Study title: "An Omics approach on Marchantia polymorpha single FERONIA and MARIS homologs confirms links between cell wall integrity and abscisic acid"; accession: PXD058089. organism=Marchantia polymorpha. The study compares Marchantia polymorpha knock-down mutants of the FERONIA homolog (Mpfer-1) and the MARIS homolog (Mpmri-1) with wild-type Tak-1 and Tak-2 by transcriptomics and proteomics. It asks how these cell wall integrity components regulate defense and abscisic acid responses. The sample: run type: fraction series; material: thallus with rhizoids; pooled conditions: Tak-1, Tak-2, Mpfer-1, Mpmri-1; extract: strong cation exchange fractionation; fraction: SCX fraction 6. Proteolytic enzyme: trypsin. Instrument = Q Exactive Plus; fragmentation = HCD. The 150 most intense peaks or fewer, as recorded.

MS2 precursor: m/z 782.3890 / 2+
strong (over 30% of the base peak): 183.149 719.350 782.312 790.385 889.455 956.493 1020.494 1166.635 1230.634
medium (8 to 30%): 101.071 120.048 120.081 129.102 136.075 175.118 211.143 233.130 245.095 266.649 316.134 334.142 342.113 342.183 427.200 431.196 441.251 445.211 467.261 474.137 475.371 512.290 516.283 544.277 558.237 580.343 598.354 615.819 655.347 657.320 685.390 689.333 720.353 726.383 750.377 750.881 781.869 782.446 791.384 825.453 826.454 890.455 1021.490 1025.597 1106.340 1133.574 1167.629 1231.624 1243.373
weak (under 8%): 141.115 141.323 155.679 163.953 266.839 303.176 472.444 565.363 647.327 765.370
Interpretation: VSM[+15.9949]PIMVAPTAM[+15.9949]QR
ID confidence: 99%
Alternative assignments: none found
Mods: oxidation on M3 and oxidation on M12
Molecular formula: C65H114N18O20S3
Monoisotopic mass: 1562.7619 Da
Mass error: +1.0 ppm
Intensity explained: 69%
Cleavages seen: 9 of 13
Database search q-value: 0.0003
Ions assigned: Q immonium = 101.07, y1 = 175.12, PI-CO internal = 183.15, PI internal = 211.14, M[+15.9949]P internal = 245.10, y2 = 303.18, b3-H2O = 316.13, b3 = 334.14, PIM internal = 342.18, b4 = 431.20, PIMV internal = 441.25, SM[+15.9949]PI internal = 445.21, PIMVA internal = 512.29, a5 = 516.28, b5 = 544.28, y11++ = 615.82, y6-CH4SO = 655.35, y12++ = 689.33, y6 = 719.35, y6 M+1 = 720.35, y7-CH4SO = 726.38, y7 = 790.39, y7 M+1 = 791.38, y8-CH4SO = 825.45, y8-CH4SO M+1 = 826.45, y8 = 889.46, y8 M+1 = 890.46, y9-CH4SO = 956.49, y9 = 1020.49, y9 M+1 = 1021.49, y10 = 1133.57, y11-CH4SO = 1166.64, y11-CH4SO M+1 = 1167.63, y11 = 1230.63